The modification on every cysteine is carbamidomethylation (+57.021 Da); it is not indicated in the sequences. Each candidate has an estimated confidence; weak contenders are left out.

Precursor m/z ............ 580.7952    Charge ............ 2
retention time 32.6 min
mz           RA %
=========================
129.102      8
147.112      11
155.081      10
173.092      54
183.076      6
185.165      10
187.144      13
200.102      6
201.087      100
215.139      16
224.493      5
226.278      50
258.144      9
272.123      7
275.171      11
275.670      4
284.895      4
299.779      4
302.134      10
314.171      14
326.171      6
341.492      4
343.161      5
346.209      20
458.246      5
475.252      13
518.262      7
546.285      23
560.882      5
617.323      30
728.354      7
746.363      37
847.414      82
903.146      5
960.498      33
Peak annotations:
147.112  y1
275.171  y2
346.209  y3
475.252  y4
546.285  y5
617.323  y6
746.363  y7
847.414  y8
960.498  y9
201.087  b2
314.171  b3
129.102  y1-H2O
258.144  y2-NH3
728.354  y7-H2O
183.076  b2-H2O
173.092  a2
187.144  int LT-CO
200.102  int AQ
215.139  int LT
272.123  int EAA
302.134  int TEA
343.161  int AAEA
Leading candidate: AELTEAAEAQK
Estimated confidence: secure
Runners-up: none
Mods: none | Formula: C48H81N13O20 | Calculated mass: 1159.5721 Da | Precursor mass error: +3.2 ppm | Bonds covered: 9 of 10 | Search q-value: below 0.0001 | Protein's organism: Chlamydomonas reinhardtii | Residues whose order the peaks leave open: A1-E2

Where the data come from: Species listed for the study: Synechocystis sp. PCC 6803 and Chlamydomonas reinhardtii. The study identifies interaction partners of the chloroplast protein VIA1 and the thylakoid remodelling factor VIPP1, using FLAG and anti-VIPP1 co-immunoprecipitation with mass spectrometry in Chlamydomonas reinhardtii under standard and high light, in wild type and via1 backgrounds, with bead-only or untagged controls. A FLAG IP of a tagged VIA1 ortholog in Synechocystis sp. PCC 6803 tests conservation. Conditions of this sample: extract: co-immunoprecipitation eluate, in-gel trypsin digest. Digested with trypsin. The method of fragmentation was HCD.